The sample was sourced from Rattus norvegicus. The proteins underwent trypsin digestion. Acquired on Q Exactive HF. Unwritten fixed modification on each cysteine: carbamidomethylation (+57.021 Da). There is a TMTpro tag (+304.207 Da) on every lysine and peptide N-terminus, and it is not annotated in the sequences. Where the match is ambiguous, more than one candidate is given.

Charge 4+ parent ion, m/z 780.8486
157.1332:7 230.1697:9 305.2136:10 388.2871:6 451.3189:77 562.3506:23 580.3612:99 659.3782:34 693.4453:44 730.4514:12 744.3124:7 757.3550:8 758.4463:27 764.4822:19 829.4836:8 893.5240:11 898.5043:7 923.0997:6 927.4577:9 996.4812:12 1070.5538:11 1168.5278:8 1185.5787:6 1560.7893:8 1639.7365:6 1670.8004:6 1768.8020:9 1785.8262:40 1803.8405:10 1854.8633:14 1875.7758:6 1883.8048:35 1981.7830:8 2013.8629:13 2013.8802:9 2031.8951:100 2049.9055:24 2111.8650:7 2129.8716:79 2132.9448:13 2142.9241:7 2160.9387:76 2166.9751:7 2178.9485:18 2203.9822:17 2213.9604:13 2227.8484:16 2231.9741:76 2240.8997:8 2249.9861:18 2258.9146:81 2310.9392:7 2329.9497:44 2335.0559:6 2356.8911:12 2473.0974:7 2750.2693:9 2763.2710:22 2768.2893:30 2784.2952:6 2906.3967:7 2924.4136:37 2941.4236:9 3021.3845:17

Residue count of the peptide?
A total of 21 residues.

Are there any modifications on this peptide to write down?
Yes (phosphorylation on S3 and phosphorylation on S6).

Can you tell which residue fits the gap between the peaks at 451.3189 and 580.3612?
Peak-to-peak difference 129.0423; matches glutamate (E), residue mass 129.0426.

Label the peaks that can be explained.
{"580.3612": "y2", "2258.9146": "b17-H3PO4", "2129.8716": "b16-H3PO4", "451.3189": "y1", "693.4453": "y3", "2329.9497": "b18-H3PO4", "1883.8048": "b14-H3PO4", "659.3782": "b3-H3PO4", "758.4463": "b4-H3PO4", "562.3506": "y2-H2O", "764.4822": "y4", "2227.8484": "b16", "1854.8633": "y13", "2356.8911": "b17", "996.4812": "b6-H3PO4", "893.5240": "y5", "305.2136": "tag ion", "927.4577": "b5", "1168.5278": "b8-H3PO4", "1981.7830": "b14", "757.3550": "b3", "829.4836": "b5-H3PO4", "2166.9751": "y17-H3PO4", "1639.7365": "b12-H3PO4"}

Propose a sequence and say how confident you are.
RES(+79.97)VAS(+79.97)GDDRAEEDMDEALEK
Posterior probability: 99%

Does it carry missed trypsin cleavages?
The number of missed sites is 2: after R1 and R10.

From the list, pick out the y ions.
y1, y2, y3, y4, y5 and y13.

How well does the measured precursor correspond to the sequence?
Since the calculated m/z is 780.8486, the error works out to 0.0 ppm.